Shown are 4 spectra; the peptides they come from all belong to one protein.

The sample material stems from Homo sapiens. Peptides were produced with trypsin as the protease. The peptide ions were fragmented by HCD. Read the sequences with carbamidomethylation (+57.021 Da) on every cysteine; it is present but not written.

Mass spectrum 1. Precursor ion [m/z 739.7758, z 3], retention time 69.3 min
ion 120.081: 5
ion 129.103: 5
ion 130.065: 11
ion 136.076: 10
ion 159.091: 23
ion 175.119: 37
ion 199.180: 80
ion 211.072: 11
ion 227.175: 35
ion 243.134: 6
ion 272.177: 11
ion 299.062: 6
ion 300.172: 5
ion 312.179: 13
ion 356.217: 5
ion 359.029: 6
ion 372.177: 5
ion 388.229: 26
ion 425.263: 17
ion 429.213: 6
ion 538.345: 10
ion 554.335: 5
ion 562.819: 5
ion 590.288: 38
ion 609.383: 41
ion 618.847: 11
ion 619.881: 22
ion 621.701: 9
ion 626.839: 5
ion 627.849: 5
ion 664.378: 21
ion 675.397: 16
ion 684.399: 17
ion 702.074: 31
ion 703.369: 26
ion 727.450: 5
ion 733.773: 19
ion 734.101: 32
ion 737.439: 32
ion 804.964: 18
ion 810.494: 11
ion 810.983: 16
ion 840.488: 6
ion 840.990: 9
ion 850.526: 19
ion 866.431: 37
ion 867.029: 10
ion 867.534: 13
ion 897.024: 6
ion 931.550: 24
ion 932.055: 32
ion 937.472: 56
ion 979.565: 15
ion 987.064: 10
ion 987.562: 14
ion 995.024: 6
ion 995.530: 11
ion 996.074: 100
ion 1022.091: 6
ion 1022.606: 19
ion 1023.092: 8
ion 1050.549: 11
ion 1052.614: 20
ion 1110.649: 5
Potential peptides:
1) LLEELVRKEKELQALLHR (confidence 0.99)
Peaks accounted for:
ion 120.081: 5 <unassigned>
ion 129.103: 5 <unassigned>
ion 130.065: 11 <unassigned>
ion 136.076: 10 <unassigned>
ion 159.091: 23 <unassigned>
ion 175.119: 37 <y1>
ion 199.180: 80 <a2>
ion 211.072: 11 <unassigned>
ion 227.175: 35 <b2>
ion 243.134: 6 <internal LE>
ion 272.177: 11 <unassigned>
ion 299.062: 6 <unassigned>
ion 300.172: 5 <unassigned>
ion 312.179: 13 <y2>
ion 356.217: 5 <b3>
ion 359.029: 6 <unassigned>
ion 372.177: 5 <internal LEE>
ion 388.229: 26 <unassigned>
ion 425.263: 17 <y3>
ion 429.213: 6 <unassigned>
ion 538.345: 10 <y4>
ion 554.335: 5 <y9++>
ion 562.819: 5 <unassigned>
ion 590.288: 38 <unassigned>
ion 609.383: 41 <y5>
ion 618.847: 11 <unassigned>
ion 619.881: 22 <b10++>
ion 621.701: 9 <unassigned>
ion 626.839: 5 <unassigned>
ion 627.849: 5 <unassigned>
ion 664.378: 21 <unassigned>
ion 675.397: 16 <b11-H2O++>
ion 684.399: 17 <b11++>
ion 702.074: 31 <y17+++>
ion 703.369: 26 <unassigned>
ion 727.450: 5 <unassigned>
ion 733.773: 19 <p-H2O+++>
ion 734.101: 32 <p-NH3+++>
ion 737.439: 32 <y6>
ion 804.964: 18 <b13++>
ion 810.494: 11 <y13++>
ion 810.983: 16 <unassigned>
ion 840.488: 6 <b14++>
ion 840.990: 9 <b14++ M+1>
ion 850.526: 19 <y7>
ion 866.431: 37 <unassigned>
ion 867.029: 10 <y14++>
ion 867.534: 13 <y14++ M+1>
ion 897.024: 6 <b15++>
ion 931.550: 24 <y15++>
ion 932.055: 32 <y15++ M+1>
ion 937.472: 56 <unassigned>
ion 979.565: 15 <y8>
ion 987.064: 10 <y16-H2O++>
ion 987.562: 14 <y16-NH3++>
ion 995.024: 6 <unassigned>
ion 995.530: 11 <unassigned>
ion 996.074: 100 <y16++>
ion 1022.091: 6 <b17++>
ion 1022.606: 19 <unassigned>
ion 1023.092: 8 <unassigned>
ion 1050.549: 11 <unassigned>
ion 1052.614: 20 <y17++>
ion 1110.649: 5 <b9>

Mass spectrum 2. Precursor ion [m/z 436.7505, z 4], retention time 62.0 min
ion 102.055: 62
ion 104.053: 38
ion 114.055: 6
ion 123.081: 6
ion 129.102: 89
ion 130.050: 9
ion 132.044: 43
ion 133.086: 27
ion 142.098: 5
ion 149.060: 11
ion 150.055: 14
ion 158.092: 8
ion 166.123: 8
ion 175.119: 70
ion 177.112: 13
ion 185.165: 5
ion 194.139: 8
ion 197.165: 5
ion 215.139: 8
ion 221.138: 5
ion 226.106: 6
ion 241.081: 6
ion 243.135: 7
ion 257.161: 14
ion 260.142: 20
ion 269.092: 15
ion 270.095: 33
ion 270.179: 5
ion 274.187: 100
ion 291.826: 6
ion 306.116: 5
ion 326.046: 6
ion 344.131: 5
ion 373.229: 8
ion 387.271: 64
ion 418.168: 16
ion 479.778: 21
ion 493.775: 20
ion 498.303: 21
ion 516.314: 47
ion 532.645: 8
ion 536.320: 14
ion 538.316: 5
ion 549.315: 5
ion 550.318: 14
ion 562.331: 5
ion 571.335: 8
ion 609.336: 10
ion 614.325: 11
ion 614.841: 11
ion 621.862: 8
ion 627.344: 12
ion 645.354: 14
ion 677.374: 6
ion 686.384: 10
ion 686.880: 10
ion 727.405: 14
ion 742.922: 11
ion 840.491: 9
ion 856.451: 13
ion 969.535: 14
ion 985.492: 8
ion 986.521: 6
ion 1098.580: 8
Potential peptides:
1) MKIETNRLLEELVR (confidence 0.99)
Peaks accounted for:
ion 102.055: 62 <E immonium>
ion 104.053: 38 <M immonium>
ion 114.055: 6 <unassigned>
ion 123.081: 6 <unassigned>
ion 129.102: 89 <unassigned>
ion 130.050: 9 <unassigned>
ion 132.044: 43 <unassigned>
ion 133.086: 27 <unassigned>
ion 142.098: 5 <unassigned>
ion 149.060: 11 <unassigned>
ion 150.055: 14 <unassigned>
ion 158.092: 8 <y1-NH3>
ion 166.123: 8 <unassigned>
ion 175.119: 70 <y1>
ion 177.112: 13 <unassigned>
ion 185.165: 5 <unassigned>
ion 194.139: 8 <y3++>
ion 197.165: 5 <unassigned>
ion 215.139: 8 <internal IE-CO>
ion 221.138: 5 <unassigned>
ion 226.106: 6 <unassigned>
ion 241.081: 6 <unassigned>
ion 243.135: 7 <internal IE>
ion 257.161: 14 <y2-NH3>
ion 260.142: 20 <b2>
ion 269.092: 15 <unassigned>
ion 270.095: 33 <unassigned>
ion 270.179: 5 <unassigned>
ion 274.187: 100 <y2>
ion 291.826: 6 <b7+++>
ion 306.116: 5 <unassigned>
ion 326.046: 6 <unassigned>
ion 344.131: 5 <unassigned>
ion 373.229: 8 <b3>
ion 387.271: 64 <y3>
ion 418.168: 16 <unassigned>
ion 479.778: 21 <unassigned>
ion 493.775: 20 <b8++>
ion 498.303: 21 <y4-H2O>
ion 516.314: 47 <y4>
ion 532.645: 8 <unassigned>
ion 536.320: 14 <unassigned>
ion 538.316: 5 <y13+++>
ion 549.315: 5 <unassigned>
ion 550.318: 14 <b9++>
ion 562.331: 5 <y9-H2O++>
ion 571.335: 8 <y9++>
ion 609.336: 10 <unassigned>
ion 614.325: 11 <unassigned>
ion 614.841: 11 <b10++>
ion 621.862: 8 <y10++>
ion 627.344: 12 <y5-H2O>
ion 645.354: 14 <y5>
ion 677.374: 6 <y11-H2O++>
ion 686.384: 10 <y11++>
ion 686.880: 10 <y11++ M+1>
ion 727.405: 14 <unassigned>
ion 742.922: 11 <y12++>
ion 840.491: 9 <unassigned>
ion 856.451: 13 <unassigned>
ion 969.535: 14 <unassigned>
ion 985.492: 8 <unassigned>
ion 986.521: 6 <unassigned>
ion 1098.580: 8 <unassigned>

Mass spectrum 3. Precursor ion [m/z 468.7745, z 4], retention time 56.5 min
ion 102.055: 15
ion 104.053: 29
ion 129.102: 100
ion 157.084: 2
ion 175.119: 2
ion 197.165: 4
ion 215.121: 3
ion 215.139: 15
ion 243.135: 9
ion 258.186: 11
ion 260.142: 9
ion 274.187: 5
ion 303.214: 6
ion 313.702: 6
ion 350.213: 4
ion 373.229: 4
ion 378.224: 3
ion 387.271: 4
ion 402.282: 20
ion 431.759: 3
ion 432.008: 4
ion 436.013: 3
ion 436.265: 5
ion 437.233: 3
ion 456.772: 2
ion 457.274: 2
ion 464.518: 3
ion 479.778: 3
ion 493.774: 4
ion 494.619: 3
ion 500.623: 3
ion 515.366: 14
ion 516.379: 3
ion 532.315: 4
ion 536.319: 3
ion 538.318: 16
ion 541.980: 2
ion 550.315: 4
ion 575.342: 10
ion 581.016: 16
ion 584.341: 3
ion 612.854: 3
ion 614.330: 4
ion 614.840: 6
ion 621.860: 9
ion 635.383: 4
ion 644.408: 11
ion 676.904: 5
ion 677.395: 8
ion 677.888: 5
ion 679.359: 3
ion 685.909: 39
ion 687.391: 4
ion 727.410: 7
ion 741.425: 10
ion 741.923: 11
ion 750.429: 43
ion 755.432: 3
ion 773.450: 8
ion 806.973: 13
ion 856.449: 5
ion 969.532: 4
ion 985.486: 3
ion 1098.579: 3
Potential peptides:
1) MKIETNRLLEELVRK (confidence 0.99)
Peaks accounted for:
ion 102.055: 15 <E immonium>
ion 104.053: 29 <M immonium>
ion 129.102: 100 <y1-H2O>
ion 157.084: 2 <unassigned>
ion 175.119: 2 <unassigned>
ion 197.165: 4 <unassigned>
ion 215.121: 3 <unassigned>
ion 215.139: 15 <internal IE-CO>
ion 243.135: 9 <internal IE>
ion 258.186: 11 <y4++>
ion 260.142: 9 <b2>
ion 274.187: 5 <unassigned>
ion 303.214: 6 <y2>
ion 313.702: 6 <y5-H2O++>
ion 350.213: 4 <unassigned>
ion 373.229: 4 <b3>
ion 378.224: 3 <y6-H2O++>
ion 387.271: 4 <unassigned>
ion 402.282: 20 <y3>
ion 431.759: 3 <unassigned>
ion 432.008: 4 <unassigned>
ion 436.013: 3 <y14++++>
ion 436.265: 5 <y14++++ M+1>
ion 437.233: 3 <b7++>
ion 456.772: 2 <unassigned>
ion 457.274: 2 <unassigned>
ion 464.518: 3 <p-NH3++++>
ion 479.778: 3 <unassigned>
ion 493.774: 4 <b8++>
ion 494.619: 3 <unassigned>
ion 500.623: 3 <y12+++>
ion 515.366: 14 <y4>
ion 516.379: 3 <unassigned>
ion 532.315: 4 <unassigned>
ion 536.319: 3 <unassigned>
ion 538.318: 16 <y13+++>
ion 541.980: 2 <unassigned>
ion 550.315: 4 <b9++>
ion 575.342: 10 <unassigned>
ion 581.016: 16 <y14+++>
ion 584.341: 3 <unassigned>
ion 612.854: 3 <unassigned>
ion 614.330: 4 <unassigned>
ion 614.840: 6 <b10++>
ion 621.860: 9 <unassigned>
ion 635.383: 4 <y10++>
ion 644.408: 11 <y5>
ion 676.904: 5 <y11-H2O++>
ion 677.395: 8 <y11-NH3++>
ion 677.888: 5 <unassigned>
ion 679.359: 3 <b11++>
ion 685.909: 39 <y11++>
ion 687.391: 4 <unassigned>
ion 727.410: 7 <unassigned>
ion 741.425: 10 <y12-H2O++>
ion 741.923: 11 <y12-NH3++>
ion 750.429: 43 <y12++>
ion 755.432: 3 <unassigned>
ion 773.450: 8 <y6>
ion 806.973: 13 <y13++>
ion 856.449: 5 <unassigned>
ion 969.532: 4 <unassigned>
ion 985.486: 3 <unassigned>
ion 1098.579: 3 <unassigned>

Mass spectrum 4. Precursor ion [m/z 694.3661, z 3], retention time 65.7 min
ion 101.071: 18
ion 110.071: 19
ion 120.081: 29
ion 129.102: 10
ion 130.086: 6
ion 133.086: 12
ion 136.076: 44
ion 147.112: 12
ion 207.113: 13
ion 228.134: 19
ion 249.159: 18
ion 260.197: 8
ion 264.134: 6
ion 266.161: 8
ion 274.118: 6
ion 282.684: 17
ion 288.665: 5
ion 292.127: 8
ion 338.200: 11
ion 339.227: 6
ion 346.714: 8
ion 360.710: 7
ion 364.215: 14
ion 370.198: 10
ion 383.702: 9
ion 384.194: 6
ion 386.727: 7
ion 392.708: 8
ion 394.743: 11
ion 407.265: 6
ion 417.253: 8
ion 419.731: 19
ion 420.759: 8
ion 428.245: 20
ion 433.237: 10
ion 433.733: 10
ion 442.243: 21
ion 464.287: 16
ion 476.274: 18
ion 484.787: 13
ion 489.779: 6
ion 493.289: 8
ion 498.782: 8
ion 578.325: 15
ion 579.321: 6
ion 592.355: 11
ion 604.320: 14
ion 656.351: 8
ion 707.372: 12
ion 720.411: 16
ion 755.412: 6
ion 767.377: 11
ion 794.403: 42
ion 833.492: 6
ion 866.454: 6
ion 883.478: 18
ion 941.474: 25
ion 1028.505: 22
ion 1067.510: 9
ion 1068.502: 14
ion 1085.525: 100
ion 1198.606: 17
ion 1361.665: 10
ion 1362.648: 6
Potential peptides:
1) HKNIVQYLGSFSENGFIK (confidence 0.99)
Peaks accounted for:
ion 101.071: 18 <Q immonium>
ion 110.071: 19 <H immonium>
ion 120.081: 29 <F immonium>
ion 129.102: 10 <y1-H2O>
ion 130.086: 6 <y1-NH3>
ion 133.086: 12 <unassigned>
ion 136.076: 44 <Y immonium>
ion 147.112: 12 <y1>
ion 207.113: 13 <unassigned>
ion 228.134: 19 <internal NI>
ion 249.159: 18 <unassigned>
ion 260.197: 8 <y2>
ion 264.134: 6 <internal QY-CO>
ion 266.161: 8 <b2>
ion 274.118: 6 <unassigned>
ion 282.684: 17 <unassigned>
ion 288.665: 5 <unassigned>
ion 292.127: 8 <internal QY>
ion 338.200: 11 <unassigned>
ion 339.227: 6 <unassigned>
ion 346.714: 8 <unassigned>
ion 360.710: 7 <b6++>
ion 364.215: 14 <unassigned>
ion 370.198: 10 <unassigned>
ion 383.702: 9 <unassigned>
ion 384.194: 6 <unassigned>
ion 386.727: 7 <unassigned>
ion 392.708: 8 <unassigned>
ion 394.743: 11 <unassigned>
ion 407.265: 6 <y3>
ion 417.253: 8 <unassigned>
ion 419.731: 19 <unassigned>
ion 420.759: 8 <unassigned>
ion 428.245: 20 <unassigned>
ion 433.237: 10 <b7-H2O++>
ion 433.733: 10 <b7-NH3++>
ion 442.243: 21 <b7++>
ion 464.287: 16 <y4>
ion 476.274: 18 <unassigned>
ion 484.787: 13 <unassigned>
ion 489.779: 6 <b8-H2O++>
ion 493.289: 8 <b4>
ion 498.782: 8 <b8++>
ion 578.325: 15 <y5>
ion 579.321: 6 <unassigned>
ion 592.355: 11 <b5>
ion 604.320: 14 <unassigned>
ion 656.351: 8 <unassigned>
ion 707.372: 12 <y6>
ion 720.411: 16 <b6>
ion 755.412: 6 <unassigned>
ion 767.377: 11 <unassigned>
ion 794.403: 42 <y7>
ion 833.492: 6 <unassigned>
ion 866.454: 6 <b7-NH3>
ion 883.478: 18 <b7>
ion 941.474: 25 <y8>
ion 1028.505: 22 <y9>
ion 1067.510: 9 <y10-H2O>
ion 1068.502: 14 <y10-NH3>
ion 1085.525: 100 <y10>
ion 1198.606: 17 <y11>
ion 1361.665: 10 <y12>
ion 1362.648: 6 <unassigned>

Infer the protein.
Mitogen-activated protein kinase kinase kinase 5 (MAP3K5, Q99683).

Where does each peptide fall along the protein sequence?
HKNIVQYLGSFSENGFIK (734-751), MKIETNRLLEELVR (1248-1261), MKIETNRLLEELVRK (1248-1262), LLEELVRKEKELQALLHR (1255-1272).

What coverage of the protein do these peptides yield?
3% of the protein: 43 of 1374 residues.